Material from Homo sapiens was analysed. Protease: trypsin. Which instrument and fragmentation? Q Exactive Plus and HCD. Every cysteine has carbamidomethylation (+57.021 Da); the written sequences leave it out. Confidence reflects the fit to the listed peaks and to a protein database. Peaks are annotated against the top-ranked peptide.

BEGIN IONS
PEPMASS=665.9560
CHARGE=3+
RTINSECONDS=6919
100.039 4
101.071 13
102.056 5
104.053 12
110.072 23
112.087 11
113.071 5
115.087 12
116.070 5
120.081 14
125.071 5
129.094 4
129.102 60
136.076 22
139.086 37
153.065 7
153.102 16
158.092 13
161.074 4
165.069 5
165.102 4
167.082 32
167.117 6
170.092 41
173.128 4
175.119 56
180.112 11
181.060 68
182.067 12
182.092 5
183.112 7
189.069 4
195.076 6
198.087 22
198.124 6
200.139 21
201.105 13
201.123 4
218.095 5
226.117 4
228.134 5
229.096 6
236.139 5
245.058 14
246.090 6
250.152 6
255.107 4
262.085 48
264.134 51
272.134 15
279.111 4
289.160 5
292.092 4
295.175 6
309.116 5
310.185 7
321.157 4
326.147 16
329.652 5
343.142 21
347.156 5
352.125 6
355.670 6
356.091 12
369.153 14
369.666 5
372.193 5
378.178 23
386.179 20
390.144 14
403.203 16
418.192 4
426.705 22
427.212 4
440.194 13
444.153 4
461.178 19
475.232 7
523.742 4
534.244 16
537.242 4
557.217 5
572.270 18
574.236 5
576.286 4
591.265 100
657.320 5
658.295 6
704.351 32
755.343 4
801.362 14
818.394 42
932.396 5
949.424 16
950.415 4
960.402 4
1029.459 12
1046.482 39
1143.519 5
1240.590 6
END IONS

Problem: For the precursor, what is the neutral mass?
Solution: 1994.846 Da, where the mass equals 3 times (m/z − 1.00728).

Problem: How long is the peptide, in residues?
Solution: It contains 17 residues.

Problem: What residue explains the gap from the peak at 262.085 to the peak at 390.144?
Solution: The observed gap, 128.059, agrees with the residue mass of glutamine (Q), 128.059.

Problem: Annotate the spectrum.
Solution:
175.119: y1
289.160: y2
403.203: y3
534.244: y4
591.265: y5
704.351: y6
818.394: y7
949.424: y8
1046.482: y9
523.742: y9^2+
572.270: y10^2+
1240.590: y11
262.085: b2
390.144: b3
461.178: b4
158.092: y1-NH3
272.134: y2-NH3
386.179: y3-NH3
574.236: y5-NH3
801.362: y7-NH3
932.396: y8-NH3
1029.459: y9-NH3
198.087: b2-CH4SO
245.058: b2-NH3
326.147: b3-CH4SO
444.153: b4-NH3
658.295: b6-H3PO4
329.652: b6-H3PO4^2+
755.343: b7-H3PO4
378.178: b7-H3PO4^2+
426.705: b8-H3PO4^2+
475.232: b9-H3PO4^2+
161.074: int GM-CO
189.069: int GM
200.139: int AK
218.095: int MN-CO
228.134: int NL
246.090: int MN
343.142: int PMN
440.194: int PPMN
101.071: imm Q
104.053: imm M
112.087: imm R-NH3

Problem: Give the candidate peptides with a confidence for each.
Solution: NM(+15.99)QAKS(+79.97)PPPMNLGMNNR
Match probability: 99%